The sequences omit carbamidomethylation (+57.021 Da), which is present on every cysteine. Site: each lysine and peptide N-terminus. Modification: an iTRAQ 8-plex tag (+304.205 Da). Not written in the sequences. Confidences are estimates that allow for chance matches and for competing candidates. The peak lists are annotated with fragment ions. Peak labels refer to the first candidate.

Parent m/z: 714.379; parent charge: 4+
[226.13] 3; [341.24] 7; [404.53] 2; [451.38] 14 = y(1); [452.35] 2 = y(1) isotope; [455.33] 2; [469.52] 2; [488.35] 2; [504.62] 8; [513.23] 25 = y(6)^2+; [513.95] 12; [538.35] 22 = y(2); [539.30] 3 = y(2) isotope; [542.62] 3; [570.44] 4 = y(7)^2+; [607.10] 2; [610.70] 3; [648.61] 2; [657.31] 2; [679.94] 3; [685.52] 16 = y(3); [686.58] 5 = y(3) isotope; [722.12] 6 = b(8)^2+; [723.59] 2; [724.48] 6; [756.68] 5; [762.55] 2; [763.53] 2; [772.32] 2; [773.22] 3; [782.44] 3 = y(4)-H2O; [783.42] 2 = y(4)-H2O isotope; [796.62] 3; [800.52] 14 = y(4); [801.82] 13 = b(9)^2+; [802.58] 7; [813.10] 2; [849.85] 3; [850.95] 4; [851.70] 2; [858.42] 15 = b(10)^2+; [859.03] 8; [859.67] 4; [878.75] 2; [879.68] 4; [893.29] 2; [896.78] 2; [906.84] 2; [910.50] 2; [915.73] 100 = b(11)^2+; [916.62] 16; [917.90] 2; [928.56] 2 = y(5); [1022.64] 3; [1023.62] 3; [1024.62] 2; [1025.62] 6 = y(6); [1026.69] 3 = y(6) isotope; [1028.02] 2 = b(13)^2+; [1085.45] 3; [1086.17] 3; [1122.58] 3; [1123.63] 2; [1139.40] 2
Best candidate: AKEFGATECINPQDFSK (confident)
Formula: C105[13C]21H200N31[15N]3O38S
Intensity explained: 62%
Precursor neutral mass: 2853.487 Da

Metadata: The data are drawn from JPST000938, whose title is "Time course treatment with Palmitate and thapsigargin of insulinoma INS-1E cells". Source organism: Rattus rattus. Recorded for this sample: material: INS-1E insulinoma cells; strain: INS-1E. The peptides come from proteins digested with trypsin. Fragmentation was carried out by CID, with LTQ Orbitrap Velos as the instrument. Fragments were measured at unit resolution, so match them within 0.5 m/z.